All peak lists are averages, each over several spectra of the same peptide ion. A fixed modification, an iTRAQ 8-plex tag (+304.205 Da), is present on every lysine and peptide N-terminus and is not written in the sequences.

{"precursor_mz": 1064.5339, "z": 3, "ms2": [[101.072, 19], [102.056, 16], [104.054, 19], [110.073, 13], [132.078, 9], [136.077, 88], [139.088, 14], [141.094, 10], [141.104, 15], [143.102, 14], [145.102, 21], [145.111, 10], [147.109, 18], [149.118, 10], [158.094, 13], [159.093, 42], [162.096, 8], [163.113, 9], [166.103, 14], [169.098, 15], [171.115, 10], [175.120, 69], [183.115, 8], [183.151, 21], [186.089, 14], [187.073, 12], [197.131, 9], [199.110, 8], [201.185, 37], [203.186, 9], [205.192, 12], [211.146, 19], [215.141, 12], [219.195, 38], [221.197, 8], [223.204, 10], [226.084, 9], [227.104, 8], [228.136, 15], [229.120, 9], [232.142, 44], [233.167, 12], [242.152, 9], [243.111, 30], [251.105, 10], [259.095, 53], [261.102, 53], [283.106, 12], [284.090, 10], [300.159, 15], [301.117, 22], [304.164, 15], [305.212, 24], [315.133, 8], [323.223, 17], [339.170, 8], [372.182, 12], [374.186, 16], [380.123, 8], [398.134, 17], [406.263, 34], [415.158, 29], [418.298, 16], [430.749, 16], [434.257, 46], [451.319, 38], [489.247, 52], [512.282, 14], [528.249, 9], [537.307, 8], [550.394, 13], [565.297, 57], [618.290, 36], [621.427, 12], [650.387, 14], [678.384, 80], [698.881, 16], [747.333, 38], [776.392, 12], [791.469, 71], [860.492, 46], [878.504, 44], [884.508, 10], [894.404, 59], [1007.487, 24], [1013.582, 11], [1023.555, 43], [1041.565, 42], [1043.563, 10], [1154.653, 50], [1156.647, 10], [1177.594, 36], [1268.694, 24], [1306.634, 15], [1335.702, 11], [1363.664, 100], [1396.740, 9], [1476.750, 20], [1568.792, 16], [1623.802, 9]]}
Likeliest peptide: EMILSYLNQGDFIGELGLFEEGQER - 99%
Explained intensity: 63% | Backbone bonds with an ion: 21 of 24 | From protein: DNA-binding transcriptional dual regulator CRP (crp, P0ACJ8)
Peak labels: 101.072 imm Q, 102.056 imm E, 104.054 imm M, 136.077 imm Y, 158.094 y1-NH3+, 171.115 int(IG), 175.120 y1+, 186.089 int(QG), 187.073 int(GE), 228.136 int(LN), 243.111 int(NQ), 251.105 int(SY), 259.095 int(EE), 300.159 int(IGE), 301.117 int(QGD), 304.164 y2+, 305.212 whole tag, 315.133 int(EGQ), 406.263 a1+, 415.158 int(NQGD), 434.257 b1+, 489.247 y4+, 537.307 a2+, 565.297 b2+, 618.290 y5+, 650.387 a3+, 678.384 b3+, 747.333 y6+, 791.469 b4+, 860.492 b5-H2O+, 878.504 b5+, 894.404 y7+, 1007.487 y8+, 1013.582 a6+, 1023.555 b6-H2O+, 1041.565 b6+, 1154.653 b7+, 1177.594 y10+, 1268.694 b8+, 1306.634 y11+, 1363.664 y12+, 1396.740 b9+, 1476.750 y13+, 1568.792 b11+, 1623.802 y14+

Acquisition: Origin (species): Escherichia coli. Fragmentation by HCD.